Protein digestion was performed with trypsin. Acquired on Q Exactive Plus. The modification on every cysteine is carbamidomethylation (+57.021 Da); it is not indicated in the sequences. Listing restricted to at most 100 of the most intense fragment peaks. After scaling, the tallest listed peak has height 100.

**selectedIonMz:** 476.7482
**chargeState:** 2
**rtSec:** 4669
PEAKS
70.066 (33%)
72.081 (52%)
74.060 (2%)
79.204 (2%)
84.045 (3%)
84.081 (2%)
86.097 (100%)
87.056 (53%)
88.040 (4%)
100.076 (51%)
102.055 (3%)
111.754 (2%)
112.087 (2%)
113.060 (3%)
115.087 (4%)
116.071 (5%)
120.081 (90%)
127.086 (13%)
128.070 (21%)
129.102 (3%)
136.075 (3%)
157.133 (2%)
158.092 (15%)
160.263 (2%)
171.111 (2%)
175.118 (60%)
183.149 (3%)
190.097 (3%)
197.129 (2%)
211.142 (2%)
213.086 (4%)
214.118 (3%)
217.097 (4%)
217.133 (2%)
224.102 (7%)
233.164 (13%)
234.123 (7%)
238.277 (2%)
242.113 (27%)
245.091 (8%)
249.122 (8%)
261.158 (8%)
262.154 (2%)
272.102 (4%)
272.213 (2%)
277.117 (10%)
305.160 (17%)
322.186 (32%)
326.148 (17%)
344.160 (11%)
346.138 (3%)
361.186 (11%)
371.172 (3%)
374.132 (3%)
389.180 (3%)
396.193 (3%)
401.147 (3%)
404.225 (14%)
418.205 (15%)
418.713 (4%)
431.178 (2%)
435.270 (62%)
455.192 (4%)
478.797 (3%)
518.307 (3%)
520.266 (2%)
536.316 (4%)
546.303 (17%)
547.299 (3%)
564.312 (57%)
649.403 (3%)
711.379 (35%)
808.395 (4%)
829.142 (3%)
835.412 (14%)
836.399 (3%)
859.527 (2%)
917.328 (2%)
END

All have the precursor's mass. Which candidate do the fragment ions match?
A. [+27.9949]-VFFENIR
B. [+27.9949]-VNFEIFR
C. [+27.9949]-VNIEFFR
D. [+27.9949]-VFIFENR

The answer is B, [+27.9949]-VNFEIFR. Matched fragment ions of the b and y series: 2 for A, 8 for B, 5 for C and 3 for D.

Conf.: 90%
Peaks accounted for: {"y1 +R": 175.12, "y2 +F": 322.19, "y3 +I": 435.27, "y4 +E": 564.31, "y5 +F": 711.38, "b1 +[+27.9949]-V": 128.07, "b2 +N": 242.11, "b3 +F": 389.18, "y1-NH3": 158.09, "y2-NH3": 305.16, "y4-H2O": 546.30, "y6-NH3": 808.40, "b2-H2O": 224.10, "b3-H2O": 371.17, "a1": 100.08, "a2": 214.12, "a3": 361.19, "int. IF-CO": 233.16, "int. FE-CO": 249.12, "int. IF": 261.16, "int. FE": 277.12, "Imm-V": 72.08, "Imm-E-H2O": 84.05, "Imm-L/I": 86.10, "Imm-N": 87.06, "Imm-E": 102.06, "Imm-R-NH3": 112.09, "Imm-F": 120.08}